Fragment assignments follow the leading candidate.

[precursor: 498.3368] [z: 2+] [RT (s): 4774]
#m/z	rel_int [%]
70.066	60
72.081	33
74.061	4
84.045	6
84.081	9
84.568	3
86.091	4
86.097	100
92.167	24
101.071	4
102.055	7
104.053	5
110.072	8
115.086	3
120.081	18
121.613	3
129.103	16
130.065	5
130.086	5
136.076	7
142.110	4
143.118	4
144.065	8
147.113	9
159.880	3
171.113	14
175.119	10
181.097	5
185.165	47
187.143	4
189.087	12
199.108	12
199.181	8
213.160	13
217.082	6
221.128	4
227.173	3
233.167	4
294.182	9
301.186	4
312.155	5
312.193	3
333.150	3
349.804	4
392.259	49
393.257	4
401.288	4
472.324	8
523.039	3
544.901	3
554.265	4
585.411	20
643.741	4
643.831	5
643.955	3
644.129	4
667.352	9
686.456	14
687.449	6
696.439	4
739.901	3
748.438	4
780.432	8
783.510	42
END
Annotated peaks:
* 175.119 = y(1) +R
* 401.288 = y(3) +LL
* 472.324 = y(4) +A
* 585.411 = y(5) +L
* 686.456 = y(6) +T
* 783.510 = y(7) +P
* 392.259 = y(7)++
* 213.160 = b(2) +VI
* 185.165 = a(2)
* 171.113 = int(PT-CO)
* 181.097 = int(PT-H2O)
* 199.108 = int(PT)
* 199.181 = int(LL-CO)
* 227.173 = int(LL)
* 294.182 = int(IPT-H2O)
* 312.193 = int(IPT)
* 70.066 = immonium P
* 72.081 = immonium V
* 74.061 = immonium T
* 86.097 = immonium L/I
Best hit: VIPTLALLR
Certainty: high, 99%
Molecular formula: C47H86N12O11
Share of listed intensity explained: 63%
Bonds covered: 6 of 8
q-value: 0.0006
Protein: Thioredoxin domain-containing protein 9 (Txndc9, Q9CQ79)
Species: Mus musculus
Residues whose order the peaks leave open: V1-I2

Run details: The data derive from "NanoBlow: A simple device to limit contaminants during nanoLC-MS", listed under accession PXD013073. Species: Mus musculus. The sample: material: brain tryptic digest; dose: 100 ng peptide injected. The protease here was trypsin. For these measurements the instrument was Q Exactive and fragmentation was done by HCD.